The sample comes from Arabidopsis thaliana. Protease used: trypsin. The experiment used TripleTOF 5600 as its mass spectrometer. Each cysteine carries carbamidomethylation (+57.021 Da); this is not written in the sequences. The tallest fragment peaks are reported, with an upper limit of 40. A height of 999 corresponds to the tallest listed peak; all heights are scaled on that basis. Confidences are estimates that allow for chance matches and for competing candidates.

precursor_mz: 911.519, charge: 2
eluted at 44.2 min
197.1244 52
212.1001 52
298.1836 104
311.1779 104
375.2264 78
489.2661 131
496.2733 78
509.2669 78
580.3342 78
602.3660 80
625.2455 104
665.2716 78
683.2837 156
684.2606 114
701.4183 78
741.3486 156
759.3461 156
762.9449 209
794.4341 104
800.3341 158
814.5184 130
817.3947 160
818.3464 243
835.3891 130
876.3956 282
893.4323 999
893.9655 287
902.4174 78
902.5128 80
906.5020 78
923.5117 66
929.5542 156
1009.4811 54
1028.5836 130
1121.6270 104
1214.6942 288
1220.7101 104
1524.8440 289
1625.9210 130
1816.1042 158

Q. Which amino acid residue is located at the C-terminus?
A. Lysine (K).

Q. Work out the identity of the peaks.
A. y14 = 1524.8440; y11 = 1214.6942; y14 2+ = 762.9449; y4 = 489.2661; y9 = 1028.5836; y15 = 1625.9210; y7 = 814.5184; b8 = 794.4341; b11 = 1121.6270; b12 = 1220.7101; prec-H2O 2+ = 902.5128; y3 = 375.2264; b5 = 509.2669; y6 = 701.4183

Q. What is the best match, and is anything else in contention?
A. VPTPNVSVVDLVINVEK (prob. 99%)

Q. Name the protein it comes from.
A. Glyceraldehyde-3-phosphate dehydrogenase GAPB, chloroplastic (GAPB, P25857), residues 317 to 333; it is shared, with other genes numbering 2.